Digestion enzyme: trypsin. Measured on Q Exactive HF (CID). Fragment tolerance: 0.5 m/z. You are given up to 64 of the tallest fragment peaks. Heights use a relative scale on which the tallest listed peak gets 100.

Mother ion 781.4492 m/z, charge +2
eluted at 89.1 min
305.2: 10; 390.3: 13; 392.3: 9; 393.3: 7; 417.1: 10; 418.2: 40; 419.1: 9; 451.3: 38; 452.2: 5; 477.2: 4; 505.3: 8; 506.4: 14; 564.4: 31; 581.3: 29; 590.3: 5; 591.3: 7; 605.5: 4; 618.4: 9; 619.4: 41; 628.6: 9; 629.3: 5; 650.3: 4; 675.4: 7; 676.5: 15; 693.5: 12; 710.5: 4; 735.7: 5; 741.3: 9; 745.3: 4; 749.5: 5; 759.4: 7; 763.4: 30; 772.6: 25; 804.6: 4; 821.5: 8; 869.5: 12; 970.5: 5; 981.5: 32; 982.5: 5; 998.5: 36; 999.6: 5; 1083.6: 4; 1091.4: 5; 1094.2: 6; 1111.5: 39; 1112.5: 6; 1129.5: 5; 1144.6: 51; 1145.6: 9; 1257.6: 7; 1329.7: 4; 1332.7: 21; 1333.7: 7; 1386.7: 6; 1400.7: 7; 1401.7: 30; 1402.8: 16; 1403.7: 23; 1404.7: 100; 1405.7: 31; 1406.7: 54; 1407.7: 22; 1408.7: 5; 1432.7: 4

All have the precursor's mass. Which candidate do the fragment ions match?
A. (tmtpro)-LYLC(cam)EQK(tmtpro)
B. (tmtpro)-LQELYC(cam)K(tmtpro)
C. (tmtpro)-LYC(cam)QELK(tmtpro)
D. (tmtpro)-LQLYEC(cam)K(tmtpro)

It's C: (tmtpro)-LYC(cam)QELK(tmtpro). b and y ion matches: 6 for A, 5 for B, 12 for C and 5 for D.

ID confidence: near certain
Annotated peaks:
390.3 → a1
418.2 → b1
419.1 → b1+i
451.3 → y1
452.2 → y1+i
564.4 → y2
581.3 → b2
675.4 → y3-H2O
676.5 → y3-NH3
693.5 → y3
741.3 → b3
772.6 → precursor-H2O²⁺
804.6 → y4-NH3
821.5 → y4
869.5 → b4
970.5 → a5
981.5 → y5
982.5 → y5+i
998.5 → b5
999.6 → b5+i
1083.6 → a6
1111.5 → b6
1112.5 → b6+i
1144.6 → y6
1145.6 → y6+i